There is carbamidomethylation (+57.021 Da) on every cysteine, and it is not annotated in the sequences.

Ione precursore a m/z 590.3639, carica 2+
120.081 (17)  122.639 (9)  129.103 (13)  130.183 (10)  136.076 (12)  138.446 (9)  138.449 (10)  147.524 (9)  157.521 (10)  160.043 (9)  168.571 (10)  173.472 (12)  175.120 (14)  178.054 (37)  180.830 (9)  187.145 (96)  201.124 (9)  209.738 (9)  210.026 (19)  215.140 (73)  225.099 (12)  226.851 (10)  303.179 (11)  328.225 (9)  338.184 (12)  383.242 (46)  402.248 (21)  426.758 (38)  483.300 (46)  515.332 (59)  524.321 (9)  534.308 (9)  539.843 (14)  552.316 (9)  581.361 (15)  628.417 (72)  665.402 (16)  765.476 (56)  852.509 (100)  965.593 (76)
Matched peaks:
175.12	y1
303.18	y2
402.25	y3
515.33	y4
628.42	y5
765.48	y6
383.24	y6^2+
852.51	y7
426.76	y7^2+
965.59	y8
483.30	y8^2+
539.84	y9^2+
215.14	b2
328.23	b3
552.32	b5
665.40	b6
534.31	b5-H2O
187.15	a2
524.32	a5
581.36	parent-H2O^2+
201.12	internal LS
225.10	internal SH
338.18	internal LSH
Peptide: TLLSHLIVQR
Match probability: 0.99
Modified residues: none; Intensity explained: 80%; Bonds covered: 9 of 9; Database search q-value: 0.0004; Protein: Carbon monoxide dehydrogenase accessory protein CooC (cooC, A0A2C9CE12); Protein positions: 123-132; Precursor neutral mass: 1178.713 Da; Order not shown by the fragments: none

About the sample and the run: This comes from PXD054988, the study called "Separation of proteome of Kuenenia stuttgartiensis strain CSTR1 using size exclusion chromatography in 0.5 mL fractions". The sample material stems from Candidatus Kuenenia stuttgartensis. Recorded for this sample: run type: fraction series; strain: CSTR1; material: cell extract; extract: size exclusion fraction F4 (0.5 mL); fraction: F4. Digestion: trypsin. Peptides were fragmented with HCD and the spectra were recorded on Orbitrap Fusion.